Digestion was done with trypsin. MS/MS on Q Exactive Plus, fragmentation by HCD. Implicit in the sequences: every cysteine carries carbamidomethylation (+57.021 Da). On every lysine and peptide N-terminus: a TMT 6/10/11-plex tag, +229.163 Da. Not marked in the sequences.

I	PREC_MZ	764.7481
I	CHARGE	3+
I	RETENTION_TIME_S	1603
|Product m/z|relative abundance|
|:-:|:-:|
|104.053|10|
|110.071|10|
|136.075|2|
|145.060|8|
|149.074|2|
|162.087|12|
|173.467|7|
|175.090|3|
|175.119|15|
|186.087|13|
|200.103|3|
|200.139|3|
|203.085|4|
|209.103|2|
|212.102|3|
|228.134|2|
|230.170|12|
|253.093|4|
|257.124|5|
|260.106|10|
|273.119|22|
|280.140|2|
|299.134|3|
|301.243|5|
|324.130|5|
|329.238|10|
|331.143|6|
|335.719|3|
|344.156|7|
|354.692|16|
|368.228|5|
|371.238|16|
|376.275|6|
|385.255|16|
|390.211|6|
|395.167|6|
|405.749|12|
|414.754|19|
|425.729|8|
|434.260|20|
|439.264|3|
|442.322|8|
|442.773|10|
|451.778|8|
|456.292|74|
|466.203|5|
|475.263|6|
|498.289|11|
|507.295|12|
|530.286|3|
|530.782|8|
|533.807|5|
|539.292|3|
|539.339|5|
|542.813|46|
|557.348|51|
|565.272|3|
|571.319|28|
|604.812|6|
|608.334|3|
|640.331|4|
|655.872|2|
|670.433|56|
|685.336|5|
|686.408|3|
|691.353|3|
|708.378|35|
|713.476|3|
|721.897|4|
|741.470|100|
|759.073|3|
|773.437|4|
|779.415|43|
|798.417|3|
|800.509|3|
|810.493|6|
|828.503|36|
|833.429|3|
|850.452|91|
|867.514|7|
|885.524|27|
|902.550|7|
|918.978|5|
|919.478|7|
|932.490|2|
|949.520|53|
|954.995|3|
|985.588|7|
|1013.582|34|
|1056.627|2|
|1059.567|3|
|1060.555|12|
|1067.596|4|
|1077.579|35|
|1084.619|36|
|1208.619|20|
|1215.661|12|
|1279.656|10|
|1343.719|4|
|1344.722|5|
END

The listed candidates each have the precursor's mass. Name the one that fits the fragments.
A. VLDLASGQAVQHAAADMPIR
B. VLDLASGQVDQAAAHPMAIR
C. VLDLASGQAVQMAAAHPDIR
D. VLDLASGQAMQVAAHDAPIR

Option D, VLDLASGQAMQVAAHDAPIR.

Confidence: near certain, 99%
Annotated peaks: Imm-M 104.053, Imm-H 110.071, internal SG 145.060, internal AM-CO 175.090, y1 175.119, internal GQ 186.087, internal QA 200.103, internal QV-CO 200.139, internal AM 203.085, internal AH 209.103, internal QV 228.134, cleaved tag 230.170, internal HD 253.093, internal GQA 257.124, internal MQ 260.106, internal SGQ 273.119, internal AAH 280.140, a1 301.243, internal AHD 324.130, b1 329.238, internal QAM 331.143, internal ASGQ 344.156, y6^2 354.692, y3-NH3 368.228, y3 385.255, y7^2 390.211, internal AAHD 395.167, y8^2 425.729, y4-NH3 439.264, b2 442.322, y4 456.292, y9^2 475.263, y10-H2O^2 530.286, y10-NH3^2 530.782, y10^2 539.292, b3-H2O 539.339, b3 557.348, y5 571.319, y11^2 604.812, y12^2 640.331, b4 670.433, y6-NH3 691.353, y6 708.378, a5 713.476, b5 741.470, precursor-NH3^3 759.073, y7 779.415, a6 800.509, b6-H2O 810.493, b6 828.503, y8-NH3 833.429, y8 850.452, b7-H2O 867.514, b7 885.524, b16^2 918.978, b16^2 M+1 919.478, y9-NH3 932.490, y9 949.520, a8 985.588, b8 1013.582, a9 1056.627, b19^2 1059.567, y10-NH3 1060.555, b9-NH3 1067.596, y10 1077.579, b9 1084.619, y11 1208.619, b10 1215.661, y12 1279.656, b11 1343.719, b11 M+1 1344.722